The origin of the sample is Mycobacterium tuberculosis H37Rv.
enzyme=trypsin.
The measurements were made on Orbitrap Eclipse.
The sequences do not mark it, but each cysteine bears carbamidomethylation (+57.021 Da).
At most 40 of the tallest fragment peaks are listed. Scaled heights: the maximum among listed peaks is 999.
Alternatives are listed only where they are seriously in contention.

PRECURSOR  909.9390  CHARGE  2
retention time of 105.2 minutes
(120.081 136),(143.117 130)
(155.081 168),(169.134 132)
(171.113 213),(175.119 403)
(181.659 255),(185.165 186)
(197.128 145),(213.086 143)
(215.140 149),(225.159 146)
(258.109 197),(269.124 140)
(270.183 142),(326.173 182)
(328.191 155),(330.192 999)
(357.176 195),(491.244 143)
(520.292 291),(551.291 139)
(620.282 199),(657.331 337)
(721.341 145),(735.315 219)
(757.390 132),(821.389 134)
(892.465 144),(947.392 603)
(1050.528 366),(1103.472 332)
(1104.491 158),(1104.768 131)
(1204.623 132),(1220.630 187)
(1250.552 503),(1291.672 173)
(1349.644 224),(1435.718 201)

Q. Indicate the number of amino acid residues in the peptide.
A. Peptide length = 17 residues.

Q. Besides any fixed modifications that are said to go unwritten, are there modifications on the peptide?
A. No, none to report.

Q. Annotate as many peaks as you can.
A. y1+ +R = 175.119; y4+ +MGQ = 491.244; y5+ +E = 620.282; y6+ +D = 735.315; y8+ +PD = 947.392; y10+ +GV = 1103.472; y11+ +F = 1250.552; b3+ +VLD = 328.191; a2+ = 185.165; internal DAA = 258.109; internal DAAV = 357.176; immonium F = 120.081

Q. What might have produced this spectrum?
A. {"VLDAAVFGVPDDEMGQR": 0.99}
Further peaks fit a co-eluting peptide: VAVLSGAGISAESGVPTFR/2 at m/z 909.50, with b2+ = 171.113; b3+ = 270.183; y4+ = 520.292; y10+ = 1050.528; y12+ = 1220.630; y13+ = 1291.672; y15+ = 1435.718